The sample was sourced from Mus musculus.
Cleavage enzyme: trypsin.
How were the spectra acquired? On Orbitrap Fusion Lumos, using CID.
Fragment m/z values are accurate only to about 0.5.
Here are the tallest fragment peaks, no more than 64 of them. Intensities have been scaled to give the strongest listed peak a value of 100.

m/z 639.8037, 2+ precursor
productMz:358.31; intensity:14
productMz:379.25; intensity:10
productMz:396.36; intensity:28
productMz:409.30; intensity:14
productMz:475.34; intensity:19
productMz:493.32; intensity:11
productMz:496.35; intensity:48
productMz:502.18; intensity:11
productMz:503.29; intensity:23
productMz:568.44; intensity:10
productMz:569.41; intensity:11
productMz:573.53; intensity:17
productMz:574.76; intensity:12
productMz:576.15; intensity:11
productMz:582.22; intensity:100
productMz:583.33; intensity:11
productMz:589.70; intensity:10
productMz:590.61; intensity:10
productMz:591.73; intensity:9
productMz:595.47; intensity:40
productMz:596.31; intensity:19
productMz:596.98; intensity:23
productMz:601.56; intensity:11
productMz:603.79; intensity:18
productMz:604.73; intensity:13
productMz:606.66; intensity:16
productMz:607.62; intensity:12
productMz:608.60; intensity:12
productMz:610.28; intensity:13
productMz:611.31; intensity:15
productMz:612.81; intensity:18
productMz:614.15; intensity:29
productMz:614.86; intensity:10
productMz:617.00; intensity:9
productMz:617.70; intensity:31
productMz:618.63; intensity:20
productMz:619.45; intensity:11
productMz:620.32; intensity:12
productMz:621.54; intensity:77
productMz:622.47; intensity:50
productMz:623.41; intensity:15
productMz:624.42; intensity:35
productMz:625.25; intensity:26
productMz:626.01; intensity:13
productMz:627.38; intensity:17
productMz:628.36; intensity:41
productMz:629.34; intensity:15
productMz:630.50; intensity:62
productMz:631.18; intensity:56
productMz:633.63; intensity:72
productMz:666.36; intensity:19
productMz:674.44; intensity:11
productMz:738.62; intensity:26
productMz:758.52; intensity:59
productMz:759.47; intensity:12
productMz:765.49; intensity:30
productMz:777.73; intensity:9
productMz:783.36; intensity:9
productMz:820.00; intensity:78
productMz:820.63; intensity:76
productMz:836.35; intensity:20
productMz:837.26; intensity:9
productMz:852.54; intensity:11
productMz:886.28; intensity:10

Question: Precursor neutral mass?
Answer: 1277.593 Da; that is (m/z − 1.00728) times 2.

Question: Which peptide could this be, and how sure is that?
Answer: EYDIYVSYAR (confident)

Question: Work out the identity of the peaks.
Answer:
- 409.30: y3+
- 493.32: a4+
- 496.35: y4+
- 503.29: b4-H2O+
- 595.47: y5+
- 596.31: y5+ M+1
- 631.18: parent-H2O++
- 666.36: b5-H2O+
- 758.52: y6+
- 759.47: y6+ M+1
- 765.49: b6-H2O+
- 783.36: b6+
- 852.54: b7-H2O+

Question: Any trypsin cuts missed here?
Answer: None present.

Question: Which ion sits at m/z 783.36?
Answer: That peak, m/z 783.36, is b6+: the first 6 residues (EYDIYV), charge 1+.

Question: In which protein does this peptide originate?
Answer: Interleukin-1 receptor accessory protein (Il1rap, Q61730), residues 404 to 413.